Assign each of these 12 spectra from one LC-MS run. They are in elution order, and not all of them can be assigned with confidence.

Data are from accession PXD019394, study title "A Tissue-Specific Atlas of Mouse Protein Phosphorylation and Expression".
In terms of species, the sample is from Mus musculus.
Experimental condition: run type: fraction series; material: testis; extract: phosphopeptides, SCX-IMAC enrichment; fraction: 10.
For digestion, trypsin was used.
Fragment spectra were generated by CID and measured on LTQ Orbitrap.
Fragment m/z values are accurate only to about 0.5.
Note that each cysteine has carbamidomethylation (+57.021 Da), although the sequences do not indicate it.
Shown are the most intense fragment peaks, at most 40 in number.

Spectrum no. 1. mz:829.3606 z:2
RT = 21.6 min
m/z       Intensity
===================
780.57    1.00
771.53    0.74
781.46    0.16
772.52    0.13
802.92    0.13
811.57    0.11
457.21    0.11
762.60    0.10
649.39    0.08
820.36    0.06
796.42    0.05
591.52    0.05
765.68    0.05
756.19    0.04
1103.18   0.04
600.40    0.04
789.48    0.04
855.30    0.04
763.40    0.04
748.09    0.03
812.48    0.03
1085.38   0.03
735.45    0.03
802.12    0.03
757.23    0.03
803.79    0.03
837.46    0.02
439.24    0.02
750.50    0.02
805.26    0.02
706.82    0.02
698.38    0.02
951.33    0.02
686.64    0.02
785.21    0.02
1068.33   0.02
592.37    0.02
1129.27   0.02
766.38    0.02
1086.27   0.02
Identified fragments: 457.21 y(4); 855.30 y(8); 649.39 y(12)^2; 706.82 y(13)^2 +D; 735.45 y(14)^2 +G; 439.24 y(4)-H2O; 600.40 y(12)-H3PO4^2; 780.57 precursor-H3PO4^2; 820.36 precursor-H2O^2
Proposed sequence: STGDSQNLGSSS(+79.97)PGRK
How sure: medium, 70%
Competing matches: STGDSQNLGS(+79.97)SSPGRK - very low, 10%; STGDSQNLGSS(+79.97)SPGRK - very low, 10%
Positional isomers that this scan does not fully resolve.

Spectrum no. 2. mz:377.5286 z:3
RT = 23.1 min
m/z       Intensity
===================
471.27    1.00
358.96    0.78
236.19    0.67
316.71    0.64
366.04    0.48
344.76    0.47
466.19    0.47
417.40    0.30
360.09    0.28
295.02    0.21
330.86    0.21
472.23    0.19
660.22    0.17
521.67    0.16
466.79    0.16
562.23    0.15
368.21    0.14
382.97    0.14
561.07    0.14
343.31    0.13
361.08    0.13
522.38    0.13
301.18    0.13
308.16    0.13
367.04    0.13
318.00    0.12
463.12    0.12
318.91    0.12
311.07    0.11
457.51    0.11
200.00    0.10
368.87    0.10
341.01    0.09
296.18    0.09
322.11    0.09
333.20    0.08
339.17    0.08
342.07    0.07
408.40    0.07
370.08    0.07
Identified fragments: 471.27 y(4); 236.19 y(4)^2; 382.97 y(7)^2 +PPV; 466.19 y(8)^2 +S(+79.97); 200.00 b(2) +AQ; 561.07 b(5) +S(+79.97)PP; 660.22 b(6) +V; 330.86 b(6)^2; 417.40 y(8)-H3PO4^2; 463.12 b(5)-H3PO4; 562.23 b(6)-H3PO4; 339.17 a(3); 366.04 b(4)-H3PO4 or b(8)-H3PO4^2; 344.76 precursor-H3PO4^3; 472.23 y(4) 13C
Proposed sequence: AQS(+79.97)PPVPARK
How sure: high, 98%

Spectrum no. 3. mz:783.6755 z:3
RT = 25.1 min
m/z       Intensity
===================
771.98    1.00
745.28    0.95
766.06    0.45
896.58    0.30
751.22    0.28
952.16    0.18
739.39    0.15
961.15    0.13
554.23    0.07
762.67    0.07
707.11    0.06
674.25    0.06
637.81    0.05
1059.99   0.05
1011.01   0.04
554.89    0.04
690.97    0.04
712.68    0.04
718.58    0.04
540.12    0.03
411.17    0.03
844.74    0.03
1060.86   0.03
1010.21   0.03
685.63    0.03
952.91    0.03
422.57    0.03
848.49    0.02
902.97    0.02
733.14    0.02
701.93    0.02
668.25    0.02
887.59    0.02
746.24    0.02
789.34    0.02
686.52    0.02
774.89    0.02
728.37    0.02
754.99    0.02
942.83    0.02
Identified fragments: 554.23 y(9)^2; 637.81 y(10)^2 +S(+79.97); 745.28 y(12)^2 +SQ; 896.58 y(15)^2 +SQS; 961.15 y(16)^2 +E; 1059.99 y(18)^2 +VV; 952.16 y(16)-H2O^2; 411.17 b(4)-H2O; 751.22 precursor-H3PO4^3
Proposed sequence: ETVVESQSSQS(+79.97)PS(+79.97)PKRESAR
How sure: medium, 75%
Competing matches: ETVVESQSSQS(+79.97)PSPKRES(+79.97)AR - very low, 15%
Positional isomers that this scan does not fully resolve.

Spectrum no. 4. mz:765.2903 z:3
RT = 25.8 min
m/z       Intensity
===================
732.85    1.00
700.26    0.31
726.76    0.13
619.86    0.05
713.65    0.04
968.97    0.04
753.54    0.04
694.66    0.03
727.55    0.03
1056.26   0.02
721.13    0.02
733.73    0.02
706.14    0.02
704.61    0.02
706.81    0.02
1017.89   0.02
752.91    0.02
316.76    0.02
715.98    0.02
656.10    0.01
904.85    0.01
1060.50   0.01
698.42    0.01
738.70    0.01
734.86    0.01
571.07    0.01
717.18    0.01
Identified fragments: 619.86 y(10)^2; 1056.26 b(8); 713.65 y(12)-H3PO4^2; 753.54 y(12)-H2O^2; 968.97 y(16)-H3PO4^2; 732.85 precursor-H3PO4^3
Proposed sequence: MQNS(+79.97)DDERPQVS(+79.97)DEDGRR
How sure: fairly high, 90%

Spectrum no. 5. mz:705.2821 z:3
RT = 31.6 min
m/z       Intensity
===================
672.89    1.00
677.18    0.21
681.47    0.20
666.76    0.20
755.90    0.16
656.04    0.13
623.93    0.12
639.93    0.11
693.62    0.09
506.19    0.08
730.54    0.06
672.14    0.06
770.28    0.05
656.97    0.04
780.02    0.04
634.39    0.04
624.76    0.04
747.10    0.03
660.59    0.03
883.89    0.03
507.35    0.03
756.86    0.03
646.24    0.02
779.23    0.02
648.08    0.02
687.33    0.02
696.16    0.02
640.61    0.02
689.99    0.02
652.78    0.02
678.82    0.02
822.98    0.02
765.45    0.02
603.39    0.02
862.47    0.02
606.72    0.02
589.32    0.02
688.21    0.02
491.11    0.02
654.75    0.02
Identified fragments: 506.19 y(4); 770.28 y(6) +PS(+79.97); 779.23 y(12)^2; 656.04 y(5)-NH3; 623.93 b(12)-H3PO4^2; 755.90 b(14)-H3PO4^2; 507.35 y(4) 13C; 656.97 y(5)-NH3 13C
Proposed sequence: (-17.03)-QSPSSSPTHERS(+79.97)PS(+79.97)PSFR
How sure: low, 45%
Competing matches: (-17.03)-QS(+79.97)PSSSPTHERSPS(+79.97)PSFR - very low, 20%; (-17.03)-QSPSSS(+79.97)PTHERSPS(+79.97)PSFR - very low, 10%
Positional isomers that this scan does not fully resolve.

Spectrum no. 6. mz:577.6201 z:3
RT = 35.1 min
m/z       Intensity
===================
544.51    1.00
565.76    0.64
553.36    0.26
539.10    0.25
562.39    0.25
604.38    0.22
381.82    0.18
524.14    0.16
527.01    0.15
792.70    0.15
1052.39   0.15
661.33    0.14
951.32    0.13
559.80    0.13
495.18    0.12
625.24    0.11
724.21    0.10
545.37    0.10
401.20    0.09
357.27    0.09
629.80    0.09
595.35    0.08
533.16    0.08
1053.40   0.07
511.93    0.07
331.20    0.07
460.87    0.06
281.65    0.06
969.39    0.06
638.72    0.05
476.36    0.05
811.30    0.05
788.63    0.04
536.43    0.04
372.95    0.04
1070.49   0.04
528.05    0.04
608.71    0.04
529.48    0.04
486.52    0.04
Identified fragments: 357.27 y(3) +PIK; 524.14 y(4) +S(+79.97); 625.24 y(5) +T; 724.21 y(6) +V; 811.30 y(7) +S; 969.39 y(9) +GT; 1070.49 y(10) +T; 562.39 b(6); 281.65 b(6)^2; 661.33 b(7) +V; 331.20 b(7)^2; 381.82 b(8)^2 +T; 460.87 b(10)^2 +GT; 604.38 b(13)^2 +SVT; 792.70 b(16)^2 +S(+79.97)PI; 476.36 y(9)-H2O^2; 401.20 b(9)-H2O^2; 495.18 b(11)-H2O^2; 595.35 b(13)-H2O^2; 638.72 b(14)-H3PO4^2
Proposed sequence: HGPAQAVTGTSVTS(+79.97)PIK
How sure: fairly high, 95%

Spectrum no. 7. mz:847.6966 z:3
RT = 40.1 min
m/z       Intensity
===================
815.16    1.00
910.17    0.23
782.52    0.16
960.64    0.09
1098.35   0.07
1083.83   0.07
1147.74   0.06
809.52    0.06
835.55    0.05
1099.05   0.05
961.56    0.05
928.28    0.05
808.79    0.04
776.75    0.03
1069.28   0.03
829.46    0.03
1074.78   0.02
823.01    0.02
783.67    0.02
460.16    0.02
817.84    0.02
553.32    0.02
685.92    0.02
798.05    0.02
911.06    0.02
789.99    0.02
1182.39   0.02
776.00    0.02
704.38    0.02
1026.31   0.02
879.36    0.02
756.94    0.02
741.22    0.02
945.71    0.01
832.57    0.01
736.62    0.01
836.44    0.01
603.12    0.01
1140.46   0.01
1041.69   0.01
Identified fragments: 460.16 y(4); 1069.28 b(9); 553.32 b(5)-H3PO4; 928.28 b(17)-H3PO4^2; 1098.35 b(20)-H3PO4^2; 815.16 precursor-H3PO4^3
Proposed sequence: RVIS(+79.97)DSESDIGGS(+79.97)DVEFKPDTK
How sure: low, 50%
Competing matches: RVISDS(+79.97)ESDIGGS(+79.97)DVEFKPDTK - very low, 20%; RVISDSES(+79.97)DIGGS(+79.97)DVEFKPDTK - very low, 10%; RVIS(+79.97)DS(+79.97)ESDIGGSDVEFKPDTK - very low, 5%
Positional isomers that this scan does not fully resolve.

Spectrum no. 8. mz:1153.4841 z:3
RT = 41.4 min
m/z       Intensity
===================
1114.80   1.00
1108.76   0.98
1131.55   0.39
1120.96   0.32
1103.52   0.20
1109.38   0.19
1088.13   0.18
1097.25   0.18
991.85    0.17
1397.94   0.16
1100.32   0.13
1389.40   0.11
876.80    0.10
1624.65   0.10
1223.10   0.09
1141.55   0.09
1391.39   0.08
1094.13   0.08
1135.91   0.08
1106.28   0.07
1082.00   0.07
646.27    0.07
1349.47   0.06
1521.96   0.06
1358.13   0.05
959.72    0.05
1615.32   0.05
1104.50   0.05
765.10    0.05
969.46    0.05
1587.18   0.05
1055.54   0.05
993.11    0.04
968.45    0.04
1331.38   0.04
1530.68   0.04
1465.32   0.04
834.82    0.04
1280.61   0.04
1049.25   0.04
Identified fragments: 646.27 y(6); 1131.55 y(11); 1389.40 y(13) +EE; 991.85 y(18)^2; 1587.18 y(29)^2; 1100.32 b(19)^2; 1349.47 b(24)^2; 1280.61 y(23)-H2O^2; 1358.13 b(25)-H3PO4^2; 1397.94 b(25)-H2O^2; 1120.96 precursor-H3PO4^3
Proposed sequence: ERPLGLTNGAHYS(+79.97)PLTS(+79.97)DEEPGSEDEPSSAR
How sure: very low, 25%
Competing matches: ERPLGLTNGAHYS(+79.97)PLT(+79.97)SDEEPGSEDEPSSAR - very low, 10%; ERPLGLT(+79.97)NGAHYS(+79.97)PLTSDEEPGSEDEPSSAR - very low, 10%
Positional isomers that this scan does not fully resolve.

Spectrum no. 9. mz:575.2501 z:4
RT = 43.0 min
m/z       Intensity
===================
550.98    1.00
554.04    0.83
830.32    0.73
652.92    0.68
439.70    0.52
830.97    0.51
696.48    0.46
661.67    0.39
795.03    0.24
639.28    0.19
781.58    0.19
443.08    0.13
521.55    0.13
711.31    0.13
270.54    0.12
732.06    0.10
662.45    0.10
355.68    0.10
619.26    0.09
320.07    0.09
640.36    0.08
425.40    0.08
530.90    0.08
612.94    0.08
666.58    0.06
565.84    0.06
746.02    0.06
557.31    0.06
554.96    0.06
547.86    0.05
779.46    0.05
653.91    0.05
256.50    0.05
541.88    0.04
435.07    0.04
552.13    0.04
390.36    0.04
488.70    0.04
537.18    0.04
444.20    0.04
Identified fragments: 661.67 y(12)^2; 711.31 y(13)^2 +V; 795.03 y(14)^2 +S(+79.97); 830.32 y(15)^2 +A; 619.26 y(17)^3 +PV; 443.08 b(4); 270.54 b(5)^2 +P; 639.28 b(6) +V; 320.07 b(6)^2; 355.68 b(7)^2 +A; 488.70 b(9)^2 +S(+79.97)V; 612.94 y(12)-H3PO4^2; 746.02 y(14)-H3PO4^2; 781.58 y(15)-H3PO4^2; 779.46 b(8)-H3PO4; 390.36 b(8)-H3PO4^2; 547.86 b(11)-H3PO4^2; 554.04 y(10)^2 or y(15)^3; 652.92 y(12)-H2O^2 or b(19)-H3PO4^3; 550.98 precursor-H3PO4^4; 444.20 b(4) 13C; 640.36 b(6) 13C
Proposed sequence: HAFSPVAS(+79.97)VESASGETLHS(+79.97)PK
How sure: low, 45%
Competing matches: HAFSPVAS(+79.97)VESAS(+79.97)GETLHSPK - very low, 20%; HAFSPVAS(+79.97)VES(+79.97)ASGETLHSPK - very low, 15%; HAFSPVAS(+79.97)VESASGET(+79.97)LHSPK - very low, 5%
Positional isomers that this scan does not fully resolve.

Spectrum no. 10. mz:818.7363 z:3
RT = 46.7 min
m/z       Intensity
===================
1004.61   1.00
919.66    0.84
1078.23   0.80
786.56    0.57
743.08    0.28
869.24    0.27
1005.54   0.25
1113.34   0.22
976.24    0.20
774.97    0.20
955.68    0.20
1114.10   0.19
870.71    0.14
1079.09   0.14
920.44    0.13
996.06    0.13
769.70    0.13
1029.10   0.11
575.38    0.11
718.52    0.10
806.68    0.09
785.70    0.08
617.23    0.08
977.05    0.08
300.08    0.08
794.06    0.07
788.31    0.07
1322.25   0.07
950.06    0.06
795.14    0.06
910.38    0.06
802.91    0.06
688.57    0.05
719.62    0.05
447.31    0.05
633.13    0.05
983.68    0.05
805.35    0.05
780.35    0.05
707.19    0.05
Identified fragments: 575.38 y(9)^2; 774.97 y(13)^2; 869.24 y(15)^2 +TS; 919.66 y(16)^2 +T; 976.24 y(17)^2 +I; 1004.61 y(18)^2 +G; 1078.23 y(19)^2 +F; 1113.34 y(20)^2 +A; 743.08 y(20)^3; 780.35 y(21)^3 +L; 300.08 b(3) +DLA; 447.31 b(4) +F; 617.23 b(6) +GI; 718.52 b(7) +T; 769.70 y(14)-H3PO4^2; 870.71 y(16)-H3PO4^2; 910.38 y(16)-H2O^2; 955.68 y(18)-H3PO4^2; 1029.10 y(19)-H3PO4^2; 786.56 precursor-H3PO4^3; 719.62 b(7) 13C
Proposed sequence: DLAFGITTSGVQDPEKS(+79.97)PDRLK
How sure: high, 99%

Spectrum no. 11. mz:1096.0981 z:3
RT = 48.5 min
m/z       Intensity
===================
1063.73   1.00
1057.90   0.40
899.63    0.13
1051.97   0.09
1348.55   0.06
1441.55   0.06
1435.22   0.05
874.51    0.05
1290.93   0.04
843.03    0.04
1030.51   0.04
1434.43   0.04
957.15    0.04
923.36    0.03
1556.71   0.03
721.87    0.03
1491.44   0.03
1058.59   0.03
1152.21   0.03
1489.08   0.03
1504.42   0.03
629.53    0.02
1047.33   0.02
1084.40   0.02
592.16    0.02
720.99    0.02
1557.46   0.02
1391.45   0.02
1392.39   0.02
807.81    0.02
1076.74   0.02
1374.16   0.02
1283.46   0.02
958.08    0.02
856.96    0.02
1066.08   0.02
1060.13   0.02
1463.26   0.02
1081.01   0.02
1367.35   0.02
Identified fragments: 1441.55 y(13); 843.03 y(15)^2 +KD; 957.15 y(17)^2 +DL; 1030.51 y(18)^2 +F; 1434.43 y(25)^2; 592.16 b(5); 1391.45 b(12)-H3PO4; 1504.42 b(13)-H3PO4; 874.51 b(15)-H3PO4^2; 899.63 y(16)^2 or b(23)^3; 1063.73 precursor-H3PO4^3; 1392.39 b(12)-H3PO4 13C
Proposed sequence: S(+79.97)HDGDDCSCLFDLKDPSSCSFGQSESLR
How sure: fairly high, 90%
Competing matches: SHDGDDCS(+79.97)CLFDLKDPSSCSFGQSESLR - very low, 10%
Positional isomers that this scan does not fully resolve.

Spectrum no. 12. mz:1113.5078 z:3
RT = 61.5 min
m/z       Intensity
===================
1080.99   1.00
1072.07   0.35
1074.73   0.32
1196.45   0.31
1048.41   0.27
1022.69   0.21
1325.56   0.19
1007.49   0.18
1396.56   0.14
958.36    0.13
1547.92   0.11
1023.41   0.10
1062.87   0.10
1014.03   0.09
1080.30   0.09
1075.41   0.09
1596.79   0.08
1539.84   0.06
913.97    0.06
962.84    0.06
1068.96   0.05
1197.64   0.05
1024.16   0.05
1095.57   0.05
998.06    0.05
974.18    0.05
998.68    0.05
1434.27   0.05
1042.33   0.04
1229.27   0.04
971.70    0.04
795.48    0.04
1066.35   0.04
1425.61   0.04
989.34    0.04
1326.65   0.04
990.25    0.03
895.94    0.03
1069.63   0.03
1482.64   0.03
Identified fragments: 1196.45 y(10); 1325.56 y(11) +E; 1396.56 y(12) +A; 1042.33 b(8); 1007.49 b(17)^2; 1072.07 b(18)^2 +E; 1596.79 b(27)^2; 1024.16 b(8)-H2O; 958.36 b(17)-H3PO4^2; 1022.69 b(18)-H3PO4^2; 1062.87 b(18)-H2O^2; 1547.92 y(26)^2 or b(27)-H3PO4^2; 1080.99 precursor-H3PO4^3; 1197.64 y(10) 13C; 1326.65 y(11) 13C
Proposed sequence: SRRDS(+79.97)ICSSVSMESS(+79.97)LAEPQDELLQILK
How sure: very low, 10%
Competing matches: S(+79.97)RRDSICSSVSMESS(+79.97)LAEPQDELLQILK - very low, 10%; SRRDSICSSVSMES(+79.97)S(+79.97)LAEPQDELLQILK - very low, 10%; SRRDSICSSVS(+79.97)MESS(+79.97)LAEPQDELLQILK - very low, 5%
Positional isomers that this scan does not fully resolve.